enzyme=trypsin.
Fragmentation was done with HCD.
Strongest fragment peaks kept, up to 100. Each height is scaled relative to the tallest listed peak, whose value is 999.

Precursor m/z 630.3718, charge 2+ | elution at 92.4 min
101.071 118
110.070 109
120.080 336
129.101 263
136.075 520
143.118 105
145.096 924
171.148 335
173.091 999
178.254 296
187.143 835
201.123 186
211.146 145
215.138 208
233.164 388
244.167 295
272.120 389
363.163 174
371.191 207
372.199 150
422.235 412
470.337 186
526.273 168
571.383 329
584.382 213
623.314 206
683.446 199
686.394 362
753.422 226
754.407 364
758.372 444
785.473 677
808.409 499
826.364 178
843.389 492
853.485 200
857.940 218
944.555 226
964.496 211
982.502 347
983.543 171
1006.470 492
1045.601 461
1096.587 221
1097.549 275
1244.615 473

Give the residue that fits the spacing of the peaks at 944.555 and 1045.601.
The interval measures 101.046 and matches threonine (T), residue mass 101.048.

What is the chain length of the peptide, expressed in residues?
The peptide has 11 residues.

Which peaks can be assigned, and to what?
y2+ (244.17), y5+ (584.38), y6+ (683.45), y8+ (944.56), y9+ (1045.60), b2+ (215.14), y1-H2O+ (129.10), b10-NH3+ (1096.59), a2+ (187.14), imm Q (101.07), imm F (120.08)

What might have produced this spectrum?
{"TITNFVVQIPK": "confident, 99%"}

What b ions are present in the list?
b2.

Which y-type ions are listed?
y2, y5, y6, y8 and y9.

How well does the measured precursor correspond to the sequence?
The m/z calculates to 630.3715, so the error is +0.4 ppm.

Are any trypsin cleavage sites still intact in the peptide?
None.